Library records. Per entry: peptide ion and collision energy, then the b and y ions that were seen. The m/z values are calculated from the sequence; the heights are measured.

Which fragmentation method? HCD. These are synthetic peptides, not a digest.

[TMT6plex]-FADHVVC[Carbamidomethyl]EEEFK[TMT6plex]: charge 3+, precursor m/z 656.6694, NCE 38
350.684	100	b4 2+
376.276	23	y1
377.239	2	b1
391.218	1	y4 2+
400.219	24	b5 2+
448.276	3	b2
449.753	6	b6 2+
523.344	25	y2
529.768	3	b7 2+
563.303	86	b3
594.289	2	b8 2+
652.387	15	y3
658.811	1	b9 2+
700.362	45	b4
781.429	13	y4
799.430	8	b5
898.498	3	b6
910.472	8	y5
1070.503	13	y6
1169.571	8	y7

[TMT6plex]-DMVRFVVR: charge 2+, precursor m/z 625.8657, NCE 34
175.119	100	y1
274.187	6	y2
345.197	37	b1
366.207	14	b4 2+
373.256	5	y3
439.741	7	b5 2+
453.771	49	y7 2+
476.238	19	b2
489.276	12	b6 2+
520.324	18	y4
538.810	7	b7 2+
575.306	17	b3
731.407	7	b4
878.476	8	b5
906.534	10	y7
977.544	8	b6

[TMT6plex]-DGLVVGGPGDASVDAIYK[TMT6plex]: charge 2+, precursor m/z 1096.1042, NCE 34
345.197	37	b1
376.276	12	y1
402.219	2	b2
515.303	9	b3
539.339	13	y2
614.371	18	b4
652.423	4	y3
713.440	13	b5
723.460	16	y4
770.461	6	b6
827.482	4	b7
838.487	5	y5
1024.588	3	y7
1095.625	22	y8
1096.584	100	b10
1364.726	4	y11
1421.747	5	y12
1468.748	5	b14
1478.769	8	y13
1539.785	2	b15
1577.837	2	y14
1652.869	2	b16
1847.011	3	y17

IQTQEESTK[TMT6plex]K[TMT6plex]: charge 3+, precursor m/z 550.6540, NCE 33
242.150	18	b2
343.198	3	b3
367.270	4	y2 2+
376.276	6	y1
417.794	4	y3 2+
461.310	11	y4 2+
525.832	20	y5 2+
590.353	32	y6 2+
654.382	23	y7 2+
704.906	100	y8 2+
768.935	6	y9 2+

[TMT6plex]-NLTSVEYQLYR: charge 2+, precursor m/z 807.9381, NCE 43
175.119	67	y1
338.182	16	y2
344.213	100	b1
451.266	9	y3
457.297	31	b2
558.345	26	b3
579.325	5	y4
645.377	39	b4
742.388	20	y5
744.445	21	b5
871.431	4	y6
873.488	41	b6
970.499	3	y7
1036.551	8	b7
1057.531	7	y8
1158.579	6	y9
1164.610	3	b8
1271.663	3	y10

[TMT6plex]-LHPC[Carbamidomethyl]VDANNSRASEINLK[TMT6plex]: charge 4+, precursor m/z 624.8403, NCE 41
240.660	7	b2 2+
289.187	2	b3 2+
343.254	80	b1
369.202	8	b4 2+
376.276	35	y1
418.736	1	b5 2+
476.250	8	b6 2+
480.313	100	b2
489.360	16	y2
511.768	1	b7 2+
580.353	1	y8 2+
603.403	18	y3
623.869	4	y9 2+
669.327	1	b10 2+
680.891	4	y10 2+
716.487	6	y4
737.912	8	y11 2+
773.431	25	y12 2+
830.944	24	y13 2+
845.529	2	y5
880.479	13	y14 2+
890.934	4	b14 2+
932.561	3	y6
951.492	2	b6
960.494	11	y15 2+
1003.599	3	y7